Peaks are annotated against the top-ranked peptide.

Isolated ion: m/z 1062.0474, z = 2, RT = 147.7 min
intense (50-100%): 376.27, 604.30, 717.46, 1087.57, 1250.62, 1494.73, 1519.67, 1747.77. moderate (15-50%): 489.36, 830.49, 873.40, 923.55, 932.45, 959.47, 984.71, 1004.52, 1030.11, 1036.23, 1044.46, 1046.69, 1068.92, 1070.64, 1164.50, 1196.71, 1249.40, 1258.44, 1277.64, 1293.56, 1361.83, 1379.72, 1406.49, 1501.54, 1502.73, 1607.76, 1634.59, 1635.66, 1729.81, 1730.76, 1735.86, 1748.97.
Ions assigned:
| m/z | ion |
|---|---|
| 1747.77 | b14 |
| 717.46 | y4 |
| 604.30 | y3 |
| 1494.73 | y10 |
| 1250.62 | y8 |
| 376.27 | y1 |
| 1519.67 | b12 |
| 1087.57 | y7 |
| 489.36 | y2 |
| 1379.72 | y9 |
| 830.49 | y5 |
| 1634.59 | b13 |
| 1406.49 | b11 |
| 959.47 | y6 |
| 1607.76 | y11 |
| 1293.56 | b10 |
| 873.40 | b7 |
| 923.55 | y13-H2O^2 |
| 1164.50 | b9 |
| 932.45 | y13^2 |
| 1635.66 | b13 13C |
| 1502.73 | b12-NH3 |
| 1735.86 | y12 |
| 1501.54 | b12-H2O |
| 1729.81 | b14-H2O |
| 1070.64 | y7-NH3 |
First choice: MQQQLDEYQELLDIK(tmt)
Posterior probability: 0.99
Mods: a TMT 6/10/11-plex tag on K15 | Chemical formula: C90[13C]4H152N21[15N]O31S | Backbone bonds with an ion: 13 of 14 | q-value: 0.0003 | Protein: Prelamin-A/C (LMNA, P02545) | Position in protein: 352-366 | Organism: Homo sapiens | Measured neutral mass: 2122.080 Da

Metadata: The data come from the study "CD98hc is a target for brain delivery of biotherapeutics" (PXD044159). Organism(s): Homo sapiens. The peptides come from proteins digested with trypsin. Acquired on Orbitrap Fusion with CID. Fragment masses are of low resolution, good to about 0.5 m/z.